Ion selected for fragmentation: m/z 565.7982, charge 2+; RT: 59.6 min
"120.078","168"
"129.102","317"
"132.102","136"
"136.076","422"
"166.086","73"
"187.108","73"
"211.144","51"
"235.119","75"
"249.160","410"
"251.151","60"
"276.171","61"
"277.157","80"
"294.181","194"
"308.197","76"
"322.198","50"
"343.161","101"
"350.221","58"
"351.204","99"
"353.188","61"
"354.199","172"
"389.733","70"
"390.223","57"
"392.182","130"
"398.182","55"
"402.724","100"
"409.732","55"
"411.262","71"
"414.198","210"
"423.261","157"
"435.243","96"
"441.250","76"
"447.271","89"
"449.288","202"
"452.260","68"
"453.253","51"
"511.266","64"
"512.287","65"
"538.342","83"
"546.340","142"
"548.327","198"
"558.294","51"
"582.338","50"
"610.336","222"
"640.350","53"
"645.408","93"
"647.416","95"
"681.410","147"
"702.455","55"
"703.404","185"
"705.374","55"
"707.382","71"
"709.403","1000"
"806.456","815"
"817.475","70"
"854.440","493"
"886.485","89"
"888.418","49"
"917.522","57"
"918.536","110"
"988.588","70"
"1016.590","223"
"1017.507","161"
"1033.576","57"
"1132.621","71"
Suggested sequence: LYDVQAFKF (0.99)
Modified residues: none | Formula: C56H79N11O14 | Monoisotopic mass: 1129.5808 Da | Explained intensity: 30% | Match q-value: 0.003 | Protein: Uridine 5'-monophosphate synthase (UMPS, P11172) | Organism: Homo sapiens | Measured neutral mass: 1129.582 Da | Stretches of unproven order: none
Fragment assignments:
120.078,Imm-F
136.076,Imm-Y
166.086,y1
249.160,a2
276.171,y2-H2O
277.157,b2
294.181,y2
343.161,int(DVQ)
392.182,b3
414.198,int(DVQA)
441.250,y3
512.287,y4
640.350,y5
854.440,y7
1017.507,y8

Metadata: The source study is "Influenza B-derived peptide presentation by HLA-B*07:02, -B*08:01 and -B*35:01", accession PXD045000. Source organism: Homo sapiens. The sample: strain: C1R.B*07:02; material: B-lymphoblastoid cells; genotype: transfected with HLA-B*07:02; treatment: uninfected; extract: HLA class I peptides immunopurified with W6/32 antibody; fraction: pool 8. No protease was added before measurement. Instrument used: Q Exactive.